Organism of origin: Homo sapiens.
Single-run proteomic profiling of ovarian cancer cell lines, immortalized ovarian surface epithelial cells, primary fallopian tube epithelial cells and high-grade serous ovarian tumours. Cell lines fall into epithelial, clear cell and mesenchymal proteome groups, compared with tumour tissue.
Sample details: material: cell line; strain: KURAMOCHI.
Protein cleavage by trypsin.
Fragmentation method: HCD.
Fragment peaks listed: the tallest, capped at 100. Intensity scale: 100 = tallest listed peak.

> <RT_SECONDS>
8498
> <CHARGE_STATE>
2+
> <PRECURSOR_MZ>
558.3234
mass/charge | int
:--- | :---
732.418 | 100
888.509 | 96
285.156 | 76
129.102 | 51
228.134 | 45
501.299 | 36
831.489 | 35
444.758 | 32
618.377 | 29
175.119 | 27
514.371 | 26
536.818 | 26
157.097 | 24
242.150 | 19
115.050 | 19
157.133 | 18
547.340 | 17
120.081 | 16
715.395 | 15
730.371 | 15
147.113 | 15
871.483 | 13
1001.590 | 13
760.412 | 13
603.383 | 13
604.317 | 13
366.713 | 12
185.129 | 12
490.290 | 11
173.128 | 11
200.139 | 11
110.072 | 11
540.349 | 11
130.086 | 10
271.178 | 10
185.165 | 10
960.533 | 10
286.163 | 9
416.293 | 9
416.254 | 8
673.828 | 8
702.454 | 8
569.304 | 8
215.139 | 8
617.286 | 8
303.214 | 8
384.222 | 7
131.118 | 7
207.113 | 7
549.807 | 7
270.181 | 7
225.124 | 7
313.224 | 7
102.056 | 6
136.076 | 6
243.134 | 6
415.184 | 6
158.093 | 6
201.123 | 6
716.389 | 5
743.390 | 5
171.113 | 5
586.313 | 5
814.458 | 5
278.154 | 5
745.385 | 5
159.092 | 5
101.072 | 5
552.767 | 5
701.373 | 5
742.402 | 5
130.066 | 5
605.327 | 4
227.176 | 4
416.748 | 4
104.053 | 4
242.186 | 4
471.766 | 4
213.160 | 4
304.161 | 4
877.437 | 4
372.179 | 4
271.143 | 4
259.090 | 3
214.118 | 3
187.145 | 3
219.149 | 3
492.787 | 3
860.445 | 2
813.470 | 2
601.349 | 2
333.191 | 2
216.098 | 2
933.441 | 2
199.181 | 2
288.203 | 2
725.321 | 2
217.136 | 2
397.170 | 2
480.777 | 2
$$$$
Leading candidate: [Carbamyl]-ALGVNAMLRK
Confidence: 0.99
Modifications: carbamylation on the N-terminus
Elemental formula: C47H86N16O13S
Calculated monoisotopic mass: 1114.6281 Da
Matched intensity: 58%
Bonds covered: 9 of 9
Protein's organism: Homo sapiens
Annotation:
104.053	Imm-M
115.050	b1
129.102	y1-H2O
130.086	y1-NH3
147.113	y1
157.097	internal GV
171.113	internal LG
200.139	a2
214.118	internal VN
228.134	b2
270.181	internal LGV
285.156	b3
303.214	y2
366.713	y6++
384.222	b4
416.293	y3
444.758	y8++
492.787	y9-NH3++
501.299	y9++
547.340	y4
549.807	precursor-NH3++
569.304	b6
601.349	y5-NH3
618.377	y5
715.395	y6-NH3
732.418	y6
814.458	y7-NH3
831.489	y7
871.483	y8-NH3
888.509	y8
1001.590	y9